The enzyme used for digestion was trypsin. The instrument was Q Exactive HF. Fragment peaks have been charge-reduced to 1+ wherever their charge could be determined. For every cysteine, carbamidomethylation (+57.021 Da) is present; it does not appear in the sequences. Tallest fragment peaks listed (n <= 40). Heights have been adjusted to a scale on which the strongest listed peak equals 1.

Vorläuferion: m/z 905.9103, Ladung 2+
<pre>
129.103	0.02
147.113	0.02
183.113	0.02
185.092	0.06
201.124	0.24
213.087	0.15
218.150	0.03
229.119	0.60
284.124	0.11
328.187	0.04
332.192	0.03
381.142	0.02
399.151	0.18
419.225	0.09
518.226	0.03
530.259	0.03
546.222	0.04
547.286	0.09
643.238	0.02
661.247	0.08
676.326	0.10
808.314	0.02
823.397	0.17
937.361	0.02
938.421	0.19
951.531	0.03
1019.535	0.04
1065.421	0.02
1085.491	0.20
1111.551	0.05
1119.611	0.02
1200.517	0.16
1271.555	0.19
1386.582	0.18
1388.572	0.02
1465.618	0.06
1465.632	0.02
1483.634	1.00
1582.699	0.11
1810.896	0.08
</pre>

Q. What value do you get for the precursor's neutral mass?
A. Multiplying (m/z − 1.00728) by 2 gives a neutral mass of 1809.806 Da.

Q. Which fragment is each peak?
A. {"y1": 147.113, "y2": 218.150, "y3": 332.192, "y4": 419.225, "y5": 547.286, "y6": 676.326, "y7": 823.397, "y8": 938.421, "y9": 1085.491, "y10": 1200.517, "y11": 1271.555, "y12": 1386.582, "y13": 1483.634, "y14": 1582.699, "b2": 229.119, "b3": 328.187, "y1-H2O": 129.103, "y5-NH3": 530.259, "y13-H2O": 1465.618, "a2": 201.124, "int(PD-CO)": 185.092, "int(PD)": 213.087, "int(PDA)": 284.124, "int(PDAD)": 399.151, "int(PDADF)": 546.222, "int(PDADFD)": 661.247}

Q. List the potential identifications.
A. {"VEVPDADFDFEQSNAK": 0.99}

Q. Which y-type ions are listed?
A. y1, y2, y3, y4, y5, y6, y7, y8, y9, y10, y11, y12, y13 and y14.